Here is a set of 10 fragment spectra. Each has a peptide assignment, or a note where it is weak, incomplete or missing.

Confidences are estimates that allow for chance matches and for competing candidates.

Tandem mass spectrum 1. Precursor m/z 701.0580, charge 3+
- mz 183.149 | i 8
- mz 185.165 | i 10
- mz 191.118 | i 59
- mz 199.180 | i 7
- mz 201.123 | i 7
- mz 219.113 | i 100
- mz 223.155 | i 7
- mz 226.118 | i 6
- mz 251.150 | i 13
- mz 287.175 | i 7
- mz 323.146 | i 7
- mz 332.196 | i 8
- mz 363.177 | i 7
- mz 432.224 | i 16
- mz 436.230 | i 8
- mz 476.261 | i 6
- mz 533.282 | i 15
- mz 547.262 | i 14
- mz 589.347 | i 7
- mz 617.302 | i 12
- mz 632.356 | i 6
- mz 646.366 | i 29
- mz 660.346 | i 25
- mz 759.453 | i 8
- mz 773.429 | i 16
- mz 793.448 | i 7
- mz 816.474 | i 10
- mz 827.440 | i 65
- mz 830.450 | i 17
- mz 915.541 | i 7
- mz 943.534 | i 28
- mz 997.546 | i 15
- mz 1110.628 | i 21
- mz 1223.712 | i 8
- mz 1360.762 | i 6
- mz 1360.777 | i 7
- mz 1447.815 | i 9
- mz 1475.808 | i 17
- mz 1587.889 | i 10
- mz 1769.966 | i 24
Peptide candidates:
* VTQKLDGLQGKIM[+57.0215]VLMNR (0.25)
* VTQK[+57.0215]LDGLQGKIMVLMNR (0.05)
Positional isomers that this scan does not fully resolve.
Measured neutral mass: 2100.152 Da
Annotation, assuming the first: 201.123 is b2+, 533.282 is y4+, 632.356 is y5+

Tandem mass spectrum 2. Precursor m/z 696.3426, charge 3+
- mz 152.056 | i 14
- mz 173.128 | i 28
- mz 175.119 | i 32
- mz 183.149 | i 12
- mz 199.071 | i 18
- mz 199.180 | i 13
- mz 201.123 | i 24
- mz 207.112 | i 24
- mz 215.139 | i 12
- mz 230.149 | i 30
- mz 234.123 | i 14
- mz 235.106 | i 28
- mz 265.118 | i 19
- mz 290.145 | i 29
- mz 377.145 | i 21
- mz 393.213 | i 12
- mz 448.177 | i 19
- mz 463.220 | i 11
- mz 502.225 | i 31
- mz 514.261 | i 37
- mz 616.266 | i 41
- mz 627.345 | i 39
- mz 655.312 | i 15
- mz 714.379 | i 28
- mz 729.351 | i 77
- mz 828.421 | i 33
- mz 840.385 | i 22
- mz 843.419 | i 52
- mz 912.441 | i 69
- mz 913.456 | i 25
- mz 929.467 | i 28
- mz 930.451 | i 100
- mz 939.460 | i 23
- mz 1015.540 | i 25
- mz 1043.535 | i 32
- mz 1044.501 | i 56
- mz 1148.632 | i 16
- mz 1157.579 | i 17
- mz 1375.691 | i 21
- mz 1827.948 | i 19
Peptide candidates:
* RLEDLSESIVNDFAYM[+57.0215]K (0.35)
Measured neutral mass: 2086.006 Da
Annotation: 377.145 is NDF internal, 514.261 is b4+, 627.345 is b5+, 714.379 is b6+, 843.419 is b7+, 912.441 is b8-H2O+, 930.451 is b8+, 1015.540 is a9+, 1043.535 is b9+

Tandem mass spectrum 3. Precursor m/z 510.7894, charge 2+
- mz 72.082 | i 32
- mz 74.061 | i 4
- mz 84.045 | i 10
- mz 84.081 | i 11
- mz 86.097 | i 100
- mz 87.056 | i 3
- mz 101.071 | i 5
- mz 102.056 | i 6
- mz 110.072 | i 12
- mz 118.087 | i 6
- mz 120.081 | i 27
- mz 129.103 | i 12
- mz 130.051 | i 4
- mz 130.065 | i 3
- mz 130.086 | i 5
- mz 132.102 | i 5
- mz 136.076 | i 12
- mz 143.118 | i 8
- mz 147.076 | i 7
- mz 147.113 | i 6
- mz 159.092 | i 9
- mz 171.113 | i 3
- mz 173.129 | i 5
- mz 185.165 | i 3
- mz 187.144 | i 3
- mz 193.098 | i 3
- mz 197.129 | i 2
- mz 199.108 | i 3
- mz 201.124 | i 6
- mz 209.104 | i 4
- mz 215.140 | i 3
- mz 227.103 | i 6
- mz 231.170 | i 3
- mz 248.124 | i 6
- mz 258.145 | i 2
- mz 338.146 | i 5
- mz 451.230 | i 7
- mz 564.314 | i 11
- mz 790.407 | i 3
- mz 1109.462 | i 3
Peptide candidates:
* AHEILPELV (0.85)
Mods: none | Bonds covered: 6 of 8 | Measured neutral mass: 1019.564 Da | Order not fixed by the main ion series: A1-H2, P6-E7
Annotation: 72.082 is immonium V, 84.045 is immonium E-H2O, 86.097 is immonium L/I, 102.056 is immonium E, 110.072 is immonium H, 118.087 is y1+, 199.108 is PE-CO internal, 209.104 is b2+, 227.103 is PE internal, 231.170 is y2+, 338.146 is b3+, 451.230 is b4+, 564.314 is b5+, 790.407 is b7+

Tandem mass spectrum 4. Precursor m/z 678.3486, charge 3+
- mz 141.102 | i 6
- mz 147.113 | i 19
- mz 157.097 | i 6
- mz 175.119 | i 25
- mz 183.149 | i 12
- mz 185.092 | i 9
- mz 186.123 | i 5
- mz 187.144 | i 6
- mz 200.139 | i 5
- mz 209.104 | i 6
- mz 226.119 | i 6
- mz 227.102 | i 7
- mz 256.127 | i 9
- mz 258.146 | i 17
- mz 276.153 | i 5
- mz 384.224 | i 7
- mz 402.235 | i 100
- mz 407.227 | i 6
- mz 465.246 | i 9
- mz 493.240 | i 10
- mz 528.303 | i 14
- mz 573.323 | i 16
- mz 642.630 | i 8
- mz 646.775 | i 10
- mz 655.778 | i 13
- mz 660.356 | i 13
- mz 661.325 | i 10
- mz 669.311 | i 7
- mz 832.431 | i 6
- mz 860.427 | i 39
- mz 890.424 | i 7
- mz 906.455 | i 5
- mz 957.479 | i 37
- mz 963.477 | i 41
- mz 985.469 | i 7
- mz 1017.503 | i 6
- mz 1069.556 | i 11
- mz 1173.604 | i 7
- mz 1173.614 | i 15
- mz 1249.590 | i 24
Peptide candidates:
* [+57.0215]-RKPEYEPIGSTDEAQKK (0.25)
* RK[+57.0215]PEYEPIGSTDEAQKK (0.05)
Positional isomers that this scan does not fully resolve.
Measured neutral mass: 2032.024 Da
Annotation, assuming the first: 147.113 is y1+, 258.146 is IGS internal, 276.153 is b4-NH3++, 832.431 is a6+, 860.427 is b6+, 906.455 is y8+, 957.479 is b7+, 963.477 is y9+, 1173.614 is y11+

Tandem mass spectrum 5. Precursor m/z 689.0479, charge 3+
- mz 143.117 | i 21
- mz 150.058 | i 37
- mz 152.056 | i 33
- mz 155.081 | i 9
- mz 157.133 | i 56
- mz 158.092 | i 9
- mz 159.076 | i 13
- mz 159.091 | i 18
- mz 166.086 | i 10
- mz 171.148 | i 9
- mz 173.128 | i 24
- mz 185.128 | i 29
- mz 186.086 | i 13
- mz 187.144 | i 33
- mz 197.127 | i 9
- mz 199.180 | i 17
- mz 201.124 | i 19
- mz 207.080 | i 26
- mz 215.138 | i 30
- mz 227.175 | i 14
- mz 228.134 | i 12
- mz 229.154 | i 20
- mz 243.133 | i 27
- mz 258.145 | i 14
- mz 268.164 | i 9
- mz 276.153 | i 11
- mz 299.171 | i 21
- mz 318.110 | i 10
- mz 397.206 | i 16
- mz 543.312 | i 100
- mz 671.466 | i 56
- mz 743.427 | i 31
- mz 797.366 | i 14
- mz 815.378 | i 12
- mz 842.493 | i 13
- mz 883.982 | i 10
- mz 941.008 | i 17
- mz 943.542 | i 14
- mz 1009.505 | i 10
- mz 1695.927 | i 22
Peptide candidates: no peptide assigned
Measured neutral mass: 2064.122 Da

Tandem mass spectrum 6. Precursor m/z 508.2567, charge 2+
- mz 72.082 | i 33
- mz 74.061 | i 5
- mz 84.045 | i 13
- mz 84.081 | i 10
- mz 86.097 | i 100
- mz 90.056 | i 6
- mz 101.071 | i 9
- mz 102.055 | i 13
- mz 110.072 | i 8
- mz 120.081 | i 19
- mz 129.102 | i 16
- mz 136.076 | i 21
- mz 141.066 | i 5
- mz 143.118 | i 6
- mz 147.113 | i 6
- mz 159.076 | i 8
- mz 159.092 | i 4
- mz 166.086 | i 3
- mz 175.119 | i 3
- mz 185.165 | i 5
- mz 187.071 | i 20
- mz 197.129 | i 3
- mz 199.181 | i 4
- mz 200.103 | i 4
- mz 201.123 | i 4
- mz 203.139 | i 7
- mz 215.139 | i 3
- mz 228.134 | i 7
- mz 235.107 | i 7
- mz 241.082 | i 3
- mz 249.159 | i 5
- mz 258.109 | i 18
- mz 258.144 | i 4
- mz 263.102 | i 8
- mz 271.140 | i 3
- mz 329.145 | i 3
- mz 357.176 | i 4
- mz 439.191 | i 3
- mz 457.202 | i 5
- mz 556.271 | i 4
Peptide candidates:
* GEAAGAVQELA (0.99)
Mods: none | Bonds covered: 7 of 10 | Measured neutral mass: 1014.499 Da | Order not fixed by the main ion series: G1-E2, G5-A6, Q8-E9
Annotation: 72.082 is immonium V, 84.045 is immonium E-H2O, 86.097 is immonium L/I, 90.056 is y1+, 101.071 is immonium Q, 102.055 is immonium E, 159.076 is a2+, 187.071 is b2+, 200.103 is AAG internal, 203.139 is y2+, 228.134 is VQ internal, 258.109 is b3+, 271.140 is AAGA internal, 329.145 is b4+, 357.176 is VQE internal, 439.191 is b6-H2O+, 457.202 is b6+, 556.271 is b7+

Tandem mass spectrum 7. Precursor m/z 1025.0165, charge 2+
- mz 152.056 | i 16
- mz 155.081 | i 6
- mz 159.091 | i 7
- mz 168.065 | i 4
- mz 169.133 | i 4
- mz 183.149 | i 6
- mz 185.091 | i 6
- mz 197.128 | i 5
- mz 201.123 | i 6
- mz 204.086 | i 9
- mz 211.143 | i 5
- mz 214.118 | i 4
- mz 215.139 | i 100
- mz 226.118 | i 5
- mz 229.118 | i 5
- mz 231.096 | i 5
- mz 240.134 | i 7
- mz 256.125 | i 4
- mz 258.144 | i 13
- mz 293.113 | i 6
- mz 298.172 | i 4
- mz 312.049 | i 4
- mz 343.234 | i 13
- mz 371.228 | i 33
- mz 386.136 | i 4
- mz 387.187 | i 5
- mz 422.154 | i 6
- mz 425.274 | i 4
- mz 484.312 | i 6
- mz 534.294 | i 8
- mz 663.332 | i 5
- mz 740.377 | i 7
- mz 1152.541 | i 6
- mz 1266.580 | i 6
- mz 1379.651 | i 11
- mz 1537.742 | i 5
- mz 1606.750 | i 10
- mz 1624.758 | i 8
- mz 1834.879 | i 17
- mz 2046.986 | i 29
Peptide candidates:
* VNFEIHPEGENISASPLPV (0.90)
Mods: none | Bonds covered: 8 of 18 | Measured neutral mass: 2048.018 Da | Order not fixed by the main ion series: V1-N2, F3-H6, P7-E10, S13-A14, P16-L17, P18-V19
Annotation: 183.149 is PL-CO internal, 185.091 is SP internal, 197.128 is y2-H2O+, 201.123 is IS internal, 211.143 is PL internal, 214.118 is b2+, 215.139 is y2+, 425.274 is y4+, 740.377 is b6+, 1152.541 is b10+, 1266.580 is b11+, 1379.651 is b12+, 1537.742 is b14+, 1606.750 is b15-H2O+, 1624.758 is b15+, 1834.879 is b17+

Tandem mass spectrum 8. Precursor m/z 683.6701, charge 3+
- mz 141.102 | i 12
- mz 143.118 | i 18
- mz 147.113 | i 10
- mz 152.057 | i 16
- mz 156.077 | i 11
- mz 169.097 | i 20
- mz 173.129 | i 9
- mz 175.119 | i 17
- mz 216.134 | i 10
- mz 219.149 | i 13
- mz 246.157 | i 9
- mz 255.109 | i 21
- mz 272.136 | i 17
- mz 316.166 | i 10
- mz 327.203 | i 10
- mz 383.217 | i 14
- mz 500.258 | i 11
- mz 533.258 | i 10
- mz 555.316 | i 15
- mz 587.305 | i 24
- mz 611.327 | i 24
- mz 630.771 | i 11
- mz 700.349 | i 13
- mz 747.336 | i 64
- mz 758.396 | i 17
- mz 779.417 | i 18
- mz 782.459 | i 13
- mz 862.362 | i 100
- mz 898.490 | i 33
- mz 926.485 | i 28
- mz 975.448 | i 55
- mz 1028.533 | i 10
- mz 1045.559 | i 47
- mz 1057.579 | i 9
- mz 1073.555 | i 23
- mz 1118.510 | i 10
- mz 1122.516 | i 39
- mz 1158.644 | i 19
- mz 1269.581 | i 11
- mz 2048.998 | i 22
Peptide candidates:
* DRPNKPAFFIDC[+57.0215]GFHAR at M+1 (0.99)
Mods: carbamidomethylation on C12 | Bonds covered: 11 of 16 | Measured neutral mass: 2047.988 Da (M+1 peak) | Order not fixed by the main ion series: D1-R2, P3-K5, P6-A7, G13-F14
Annotation: 141.102 is PA-CO internal, 169.097 is PA internal, 175.119 is y1+, 246.157 is y2+, 255.109 is b2-NH3+, 272.136 is b2+, 316.166 is PAF internal, 383.217 is y3+, 587.305 is y5+, 611.327 is b5+, 747.336 is y6+, 779.417 is b7+, 862.362 is y7+, 898.490 is a8+, 926.485 is b8+, 975.448 is y8+, 1045.559 is a9+, 1073.555 is b9+, 1122.516 is y9+, 1269.581 is y10+

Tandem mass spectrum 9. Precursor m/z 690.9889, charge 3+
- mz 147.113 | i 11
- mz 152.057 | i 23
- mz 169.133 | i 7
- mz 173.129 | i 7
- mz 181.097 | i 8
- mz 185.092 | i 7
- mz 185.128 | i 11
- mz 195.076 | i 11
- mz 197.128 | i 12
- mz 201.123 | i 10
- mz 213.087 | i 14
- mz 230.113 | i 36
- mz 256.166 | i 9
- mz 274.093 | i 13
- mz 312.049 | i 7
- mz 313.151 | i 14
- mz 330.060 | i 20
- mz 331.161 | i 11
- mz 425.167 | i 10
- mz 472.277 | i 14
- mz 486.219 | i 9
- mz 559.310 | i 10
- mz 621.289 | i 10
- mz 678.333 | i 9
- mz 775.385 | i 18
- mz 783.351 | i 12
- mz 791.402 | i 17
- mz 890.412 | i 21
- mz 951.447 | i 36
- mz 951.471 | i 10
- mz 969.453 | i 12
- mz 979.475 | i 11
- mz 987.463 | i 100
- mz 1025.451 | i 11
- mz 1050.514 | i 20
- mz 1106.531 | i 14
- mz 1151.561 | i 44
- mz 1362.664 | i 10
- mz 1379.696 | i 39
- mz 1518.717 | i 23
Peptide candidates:
* [+57.0215]-ASLSPMDEPVPDSESPVEK (0.30)
Measured neutral mass: 2069.945 Da
Annotation: 147.113 is y1+, 472.277 is y4+, 559.310 is y5+, 775.385 is y7+, 890.412 is y8+, 969.453 is y9-H2O+, 987.463 is y9+

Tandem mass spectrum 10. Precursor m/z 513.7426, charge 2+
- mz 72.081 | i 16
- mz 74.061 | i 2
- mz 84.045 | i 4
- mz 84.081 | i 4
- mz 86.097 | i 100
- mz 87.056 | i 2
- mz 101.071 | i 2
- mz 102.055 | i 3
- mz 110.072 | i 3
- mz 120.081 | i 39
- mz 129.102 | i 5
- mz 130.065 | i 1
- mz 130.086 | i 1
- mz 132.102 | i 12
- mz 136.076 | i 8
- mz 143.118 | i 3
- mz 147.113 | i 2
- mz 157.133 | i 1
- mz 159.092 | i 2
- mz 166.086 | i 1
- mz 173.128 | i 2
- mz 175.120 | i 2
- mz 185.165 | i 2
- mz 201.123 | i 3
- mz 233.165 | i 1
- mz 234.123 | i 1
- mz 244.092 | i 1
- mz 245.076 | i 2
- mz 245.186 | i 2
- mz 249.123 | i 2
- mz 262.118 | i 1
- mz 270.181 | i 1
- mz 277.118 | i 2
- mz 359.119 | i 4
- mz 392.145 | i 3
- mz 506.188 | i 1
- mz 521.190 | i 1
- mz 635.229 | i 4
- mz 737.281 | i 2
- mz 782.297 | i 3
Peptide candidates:
* FEDENFIL (0.80)
Measured neutral mass: 1025.471 Da
Annotation: 84.045 is immonium E-H2O, 86.097 is immonium L/I, 87.056 is immonium N, 102.055 is immonium E, 120.081 is immonium F, 132.102 is y1+, 234.123 is NF-CO internal, 244.092 is EN internal, 245.076 is ED internal, 245.186 is y2+, 249.123 is a2+, 262.118 is NF internal, 277.118 is b2+, 359.119 is DEN internal, 392.145 is b3+, 506.188 is DENF internal, 521.190 is b4+, 635.229 is b5+, 782.297 is b6+

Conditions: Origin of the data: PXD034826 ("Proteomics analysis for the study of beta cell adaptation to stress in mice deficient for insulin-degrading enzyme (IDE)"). The sample comes from Mus musculus. The digestion used trypsin. MS used: timsTOF. Note that fragments of known charge are reported as if singly charged.